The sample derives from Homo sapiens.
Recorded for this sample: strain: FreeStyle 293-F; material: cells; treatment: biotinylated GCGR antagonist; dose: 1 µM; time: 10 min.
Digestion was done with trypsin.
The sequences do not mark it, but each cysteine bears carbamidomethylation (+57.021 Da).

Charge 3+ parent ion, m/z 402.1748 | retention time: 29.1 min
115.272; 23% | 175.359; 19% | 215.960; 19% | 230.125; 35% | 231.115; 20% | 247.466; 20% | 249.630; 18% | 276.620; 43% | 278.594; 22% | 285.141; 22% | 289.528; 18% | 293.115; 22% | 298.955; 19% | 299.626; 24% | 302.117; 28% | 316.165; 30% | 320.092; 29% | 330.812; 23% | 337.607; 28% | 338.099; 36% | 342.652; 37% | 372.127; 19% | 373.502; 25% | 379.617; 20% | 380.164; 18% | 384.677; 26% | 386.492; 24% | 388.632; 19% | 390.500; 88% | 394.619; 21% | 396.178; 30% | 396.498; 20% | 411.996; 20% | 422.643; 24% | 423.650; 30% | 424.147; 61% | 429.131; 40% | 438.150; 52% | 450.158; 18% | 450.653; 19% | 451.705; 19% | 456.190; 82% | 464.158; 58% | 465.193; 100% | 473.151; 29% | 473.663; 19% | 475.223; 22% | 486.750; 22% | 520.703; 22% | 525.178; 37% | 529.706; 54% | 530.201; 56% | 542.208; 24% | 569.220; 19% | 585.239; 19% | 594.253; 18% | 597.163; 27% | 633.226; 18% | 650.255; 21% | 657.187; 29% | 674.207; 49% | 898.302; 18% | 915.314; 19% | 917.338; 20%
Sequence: not identified